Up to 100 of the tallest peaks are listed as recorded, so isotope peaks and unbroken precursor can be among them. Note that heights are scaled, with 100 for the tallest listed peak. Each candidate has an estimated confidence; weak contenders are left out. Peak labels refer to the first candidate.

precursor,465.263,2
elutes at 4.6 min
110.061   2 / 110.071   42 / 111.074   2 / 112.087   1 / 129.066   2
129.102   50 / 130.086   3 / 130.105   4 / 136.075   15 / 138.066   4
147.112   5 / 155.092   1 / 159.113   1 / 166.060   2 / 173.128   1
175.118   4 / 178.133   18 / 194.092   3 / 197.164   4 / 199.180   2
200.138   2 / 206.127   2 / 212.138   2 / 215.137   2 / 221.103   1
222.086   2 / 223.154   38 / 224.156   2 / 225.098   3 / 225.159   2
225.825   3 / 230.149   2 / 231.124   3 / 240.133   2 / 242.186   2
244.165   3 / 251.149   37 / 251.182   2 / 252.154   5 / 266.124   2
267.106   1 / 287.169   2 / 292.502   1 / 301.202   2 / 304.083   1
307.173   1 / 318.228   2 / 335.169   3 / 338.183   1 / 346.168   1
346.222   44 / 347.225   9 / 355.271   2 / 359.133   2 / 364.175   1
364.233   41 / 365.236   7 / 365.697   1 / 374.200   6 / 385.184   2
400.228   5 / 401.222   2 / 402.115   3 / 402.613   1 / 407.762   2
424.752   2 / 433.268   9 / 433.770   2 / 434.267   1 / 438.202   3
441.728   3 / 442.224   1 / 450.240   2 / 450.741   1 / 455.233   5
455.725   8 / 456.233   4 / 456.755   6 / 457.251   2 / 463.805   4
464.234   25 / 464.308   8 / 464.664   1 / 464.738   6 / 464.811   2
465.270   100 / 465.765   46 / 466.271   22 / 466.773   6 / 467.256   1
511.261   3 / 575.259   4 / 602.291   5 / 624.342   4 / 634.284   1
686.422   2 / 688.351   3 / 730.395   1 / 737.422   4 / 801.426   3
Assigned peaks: no assignments
Interpretation: not identified
Measured neutral mass: 928.511 Da

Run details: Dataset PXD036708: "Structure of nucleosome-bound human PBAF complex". Sample from Homo sapiens. Sample conditions: strain: Expi293F; material: purified recombinant PBAF complex bound to acetylated nucleosome; treatment: DSS cross-linking with ADP-BeF3. Proteins were digested with trypsin. These are HCD spectra acquired on Q Exactive.